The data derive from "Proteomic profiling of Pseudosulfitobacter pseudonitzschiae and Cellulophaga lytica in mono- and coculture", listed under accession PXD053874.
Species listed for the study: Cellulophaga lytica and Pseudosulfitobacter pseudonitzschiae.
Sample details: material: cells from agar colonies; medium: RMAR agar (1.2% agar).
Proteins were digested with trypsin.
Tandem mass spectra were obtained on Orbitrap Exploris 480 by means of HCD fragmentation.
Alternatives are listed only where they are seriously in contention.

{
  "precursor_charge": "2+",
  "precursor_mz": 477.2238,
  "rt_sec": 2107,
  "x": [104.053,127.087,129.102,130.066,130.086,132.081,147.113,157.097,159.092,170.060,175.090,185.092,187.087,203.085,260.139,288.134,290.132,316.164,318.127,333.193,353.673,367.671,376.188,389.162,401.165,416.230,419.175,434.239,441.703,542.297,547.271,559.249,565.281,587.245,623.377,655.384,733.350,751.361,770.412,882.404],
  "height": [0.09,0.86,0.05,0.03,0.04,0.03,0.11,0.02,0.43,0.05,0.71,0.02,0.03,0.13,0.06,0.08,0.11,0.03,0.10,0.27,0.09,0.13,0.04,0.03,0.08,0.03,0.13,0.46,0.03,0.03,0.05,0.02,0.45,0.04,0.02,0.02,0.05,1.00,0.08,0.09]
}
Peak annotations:
* 104.053 = imm(M)
* 129.102 = y1-18
* 130.086 = y1-17
* 147.113 = y1
* 159.092 = imm(W)
* 175.090 = a2
* 203.085 = b2
* 260.139 = int. TW-28
* 288.134 = int. TW
* 290.132 = int. MW-28
* 316.164 = y2-17
* 318.127 = int. MW
* 333.193 = y2
* 367.671 = y5-17^2
* 376.188 = y5^2
* 389.162 = b3
* 401.165 = int. WMT-18
* 416.230 = y3-18
* 419.175 = int. WMT
* 434.239 = y3
* 441.703 = y6^2
* 547.271 = y4-18
* 565.281 = y4
* 733.350 = y5-18
* 751.361 = y5
* 882.404 = y6
Ranking:
1. AMWMTWK - 0.99
Intensity explained: 78%
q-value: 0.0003
Protein match: Glutamate dehydrogenase (Celly_1161, F0RFP1)
Neutral mass: 952.433 Da
Order not fixed by the main ion series: none